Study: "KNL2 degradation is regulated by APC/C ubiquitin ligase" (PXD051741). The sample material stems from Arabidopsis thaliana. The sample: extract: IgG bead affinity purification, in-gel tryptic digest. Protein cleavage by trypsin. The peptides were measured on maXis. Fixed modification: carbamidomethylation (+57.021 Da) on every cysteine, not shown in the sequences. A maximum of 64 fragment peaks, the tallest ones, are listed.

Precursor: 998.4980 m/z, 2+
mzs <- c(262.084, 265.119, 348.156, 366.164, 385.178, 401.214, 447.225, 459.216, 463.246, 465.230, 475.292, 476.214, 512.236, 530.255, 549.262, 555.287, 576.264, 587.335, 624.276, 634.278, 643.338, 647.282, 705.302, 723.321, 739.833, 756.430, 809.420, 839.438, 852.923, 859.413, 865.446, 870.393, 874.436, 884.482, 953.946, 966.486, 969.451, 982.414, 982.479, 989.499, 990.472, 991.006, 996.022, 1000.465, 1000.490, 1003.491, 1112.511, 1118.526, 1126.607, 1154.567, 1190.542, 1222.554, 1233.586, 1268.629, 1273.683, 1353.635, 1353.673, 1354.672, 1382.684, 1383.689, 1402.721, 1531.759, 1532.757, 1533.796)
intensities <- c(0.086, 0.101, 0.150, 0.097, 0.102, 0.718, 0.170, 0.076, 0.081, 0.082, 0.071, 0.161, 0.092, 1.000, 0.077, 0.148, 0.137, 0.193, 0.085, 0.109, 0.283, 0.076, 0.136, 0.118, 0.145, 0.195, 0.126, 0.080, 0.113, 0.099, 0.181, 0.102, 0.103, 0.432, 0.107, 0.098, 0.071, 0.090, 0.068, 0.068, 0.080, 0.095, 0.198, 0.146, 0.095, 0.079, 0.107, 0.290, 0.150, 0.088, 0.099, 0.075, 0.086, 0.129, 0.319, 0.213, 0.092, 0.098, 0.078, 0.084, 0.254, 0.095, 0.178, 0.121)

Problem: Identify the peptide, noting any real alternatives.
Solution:
#1 TYTVEEFEIQILEPER 99%

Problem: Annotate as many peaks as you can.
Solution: 530.255 is y4, 401.214 is y3, 884.482 is y7, 1273.683 is y10, 643.338 is y5, 1402.721 is y11, 756.430 is y6, 447.225 is b4-H2O, 348.156 is b3-H2O, 1126.607 is y9, 555.287 is y9-NH3^2, 576.264 is b5-H2O, 705.302 is b6-H2O, 723.321 is b6, 1112.511 is b9, 870.393 is b7, 265.119 is b2, 1354.672 is b11+i, 366.164 is b3, 1531.759 is y12, 512.236 is y4-H2O, 1353.673 is b11, 465.230 is b4, 1222.554 is b10-H2O, 989.499 is p-H2O^2

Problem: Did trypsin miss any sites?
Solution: No, none.

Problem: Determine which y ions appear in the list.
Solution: y3, y4, y5, y6, y7, y9, y10, y11 and y12.

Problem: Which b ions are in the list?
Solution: b2, b3, b4, b6, b7, b9 and b11.